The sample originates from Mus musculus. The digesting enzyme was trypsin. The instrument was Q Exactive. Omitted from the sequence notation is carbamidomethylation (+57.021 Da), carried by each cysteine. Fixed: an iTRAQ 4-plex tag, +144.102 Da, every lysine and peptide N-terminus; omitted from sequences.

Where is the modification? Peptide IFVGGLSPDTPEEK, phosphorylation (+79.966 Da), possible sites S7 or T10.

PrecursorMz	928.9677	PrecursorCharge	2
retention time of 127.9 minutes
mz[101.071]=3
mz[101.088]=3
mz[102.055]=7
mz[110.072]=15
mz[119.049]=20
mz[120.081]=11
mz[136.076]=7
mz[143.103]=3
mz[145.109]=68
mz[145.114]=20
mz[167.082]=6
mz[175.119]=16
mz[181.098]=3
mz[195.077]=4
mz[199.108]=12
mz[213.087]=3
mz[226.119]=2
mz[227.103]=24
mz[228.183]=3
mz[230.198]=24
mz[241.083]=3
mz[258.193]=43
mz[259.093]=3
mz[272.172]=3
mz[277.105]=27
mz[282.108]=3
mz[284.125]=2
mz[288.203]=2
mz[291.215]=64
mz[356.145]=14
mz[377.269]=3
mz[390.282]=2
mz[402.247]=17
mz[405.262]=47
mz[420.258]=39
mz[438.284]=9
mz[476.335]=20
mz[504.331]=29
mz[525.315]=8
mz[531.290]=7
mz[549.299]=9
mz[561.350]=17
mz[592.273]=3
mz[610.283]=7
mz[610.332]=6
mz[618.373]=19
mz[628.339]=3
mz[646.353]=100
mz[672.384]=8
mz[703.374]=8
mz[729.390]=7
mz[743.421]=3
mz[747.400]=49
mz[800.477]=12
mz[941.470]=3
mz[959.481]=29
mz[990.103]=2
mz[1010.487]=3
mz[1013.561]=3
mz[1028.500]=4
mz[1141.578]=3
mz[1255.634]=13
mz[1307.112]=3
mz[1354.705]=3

The modified residue is S7: IFVGGLS(+79.97)PDTPEEK. Judged by y(5) at 747.400 and y(7) at 959.481, the fit is to S7 and not to T10.

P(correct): 99%
Fragment assignments: 102.055 [immonium E] | 120.081 [immonium F] | 145.109 [cleaved tag] | 181.098 [int TP-H2O] | 199.108 [int TP] | 213.087 [int PD] | 227.103 [int PE] | 230.198 [a(1)] | 241.083 [int EE-H2O] | 258.193 [b(1)] | 259.093 [int EE] | 291.215 [y(1)] | 356.145 [int PEE] | 377.269 [a(2)] | 402.247 [y(2)-H2O] | 405.262 [b(2)] | 420.258 [y(2)] | 476.335 [a(3)] | 504.331 [b(3)] | 531.290 [y(3)-H2O] | 549.299 [y(3)] | 561.350 [b(4)] | 618.373 [b(5)] | 628.339 [y(4)-H2O] | 646.353 [y(4)] | 729.390 [y(5)-H2O] | 747.400 [y(5)] | 800.477 [b(7)-H3PO4] | 941.470 [y(7)-H2O] | 959.481 [y(7)] | 1028.500 [y(8)-H3PO4] | 1141.578 [y(9)-H3PO4] | 1255.634 [y(11)-H3PO4] | 1354.705 [y(12)-H3PO4]